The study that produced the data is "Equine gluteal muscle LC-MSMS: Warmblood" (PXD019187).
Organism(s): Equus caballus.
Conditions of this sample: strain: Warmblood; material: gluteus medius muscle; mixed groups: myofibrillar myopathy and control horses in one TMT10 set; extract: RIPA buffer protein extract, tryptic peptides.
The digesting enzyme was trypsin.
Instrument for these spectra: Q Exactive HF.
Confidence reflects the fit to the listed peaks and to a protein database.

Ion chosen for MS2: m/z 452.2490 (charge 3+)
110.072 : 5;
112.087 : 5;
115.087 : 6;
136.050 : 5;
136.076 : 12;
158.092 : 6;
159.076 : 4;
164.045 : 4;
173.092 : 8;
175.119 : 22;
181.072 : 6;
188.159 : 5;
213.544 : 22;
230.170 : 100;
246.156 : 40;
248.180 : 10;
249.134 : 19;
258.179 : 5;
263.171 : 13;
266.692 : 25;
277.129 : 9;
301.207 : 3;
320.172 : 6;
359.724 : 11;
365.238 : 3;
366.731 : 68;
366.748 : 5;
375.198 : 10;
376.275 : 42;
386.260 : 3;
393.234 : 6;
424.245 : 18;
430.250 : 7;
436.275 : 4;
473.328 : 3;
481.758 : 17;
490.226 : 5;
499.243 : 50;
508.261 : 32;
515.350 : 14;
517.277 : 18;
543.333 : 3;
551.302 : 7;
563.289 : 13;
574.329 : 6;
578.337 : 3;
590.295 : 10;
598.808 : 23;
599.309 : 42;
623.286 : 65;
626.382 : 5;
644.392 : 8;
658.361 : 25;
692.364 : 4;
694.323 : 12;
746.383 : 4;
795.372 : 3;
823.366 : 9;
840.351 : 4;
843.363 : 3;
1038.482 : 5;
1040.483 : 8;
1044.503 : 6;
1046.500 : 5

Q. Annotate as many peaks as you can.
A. Imm-R-NH3 at 112.087, Imm-Y at 136.076, tag ion at 230.170, y(2)-NH3++ at 258.179, y(2)++ at 266.692, a(1) at 365.238, y(4)++ at 366.731, y(1) at 376.275, b(1) at 393.234, y(5)++ at 424.245, y(6)++ at 481.758, b(2) at 508.261, y(2)-NH3 at 515.350, b(3) at 623.286, y(3)-NH3 at 644.392, b(4) at 694.323, a(5) at 795.372, b(5) at 823.366

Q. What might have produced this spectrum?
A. (+229.16)-YDDAERK(+229.16)
Confidence: very strong, 99%
Other candidates: -